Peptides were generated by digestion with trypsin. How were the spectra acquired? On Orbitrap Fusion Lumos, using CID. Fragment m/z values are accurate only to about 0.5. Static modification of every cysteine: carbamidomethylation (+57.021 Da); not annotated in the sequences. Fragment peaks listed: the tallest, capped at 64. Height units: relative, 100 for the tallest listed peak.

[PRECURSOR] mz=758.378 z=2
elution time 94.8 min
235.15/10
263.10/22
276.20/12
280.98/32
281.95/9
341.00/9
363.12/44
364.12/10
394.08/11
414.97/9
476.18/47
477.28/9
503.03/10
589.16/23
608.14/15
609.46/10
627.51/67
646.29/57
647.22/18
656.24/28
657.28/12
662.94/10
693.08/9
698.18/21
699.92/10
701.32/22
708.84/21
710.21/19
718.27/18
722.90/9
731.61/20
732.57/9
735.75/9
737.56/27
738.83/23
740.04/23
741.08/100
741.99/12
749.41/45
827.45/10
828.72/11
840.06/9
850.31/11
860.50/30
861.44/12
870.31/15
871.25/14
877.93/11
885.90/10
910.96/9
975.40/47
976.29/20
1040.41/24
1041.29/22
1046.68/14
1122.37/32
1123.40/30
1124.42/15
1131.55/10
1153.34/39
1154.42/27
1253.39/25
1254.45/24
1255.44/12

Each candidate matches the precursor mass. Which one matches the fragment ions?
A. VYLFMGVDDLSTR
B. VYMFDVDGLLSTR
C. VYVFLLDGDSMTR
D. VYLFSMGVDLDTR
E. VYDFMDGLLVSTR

B = VYMFDVDGLLSTR.

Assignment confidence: 99%
Matched peaks:
y2 +TR 276.20
y3 +S 363.12
y4 +L 476.18
y5 +L 589.16
y6 +G 646.29
y8 +VD 860.50
y9 +D 975.40
y10 +F 1122.37
y11 +M 1253.39
y11 2+ 627.51
y12 2+ +Y 708.84
b2 +VY 263.10
b3 +M 394.08
b5 +FD 656.24
b7 +VD 870.31
b9 +GL 1040.41
b10 +L 1153.34
a2 235.15
precursor-H2O 2+ 749.41
y3 isotope 364.12
y4 isotope 477.28
y6 isotope 647.22
b5 isotope 657.28
y8 isotope 861.44
y9 isotope 976.29
b10 isotope 1154.42
y11 isotope 1254.45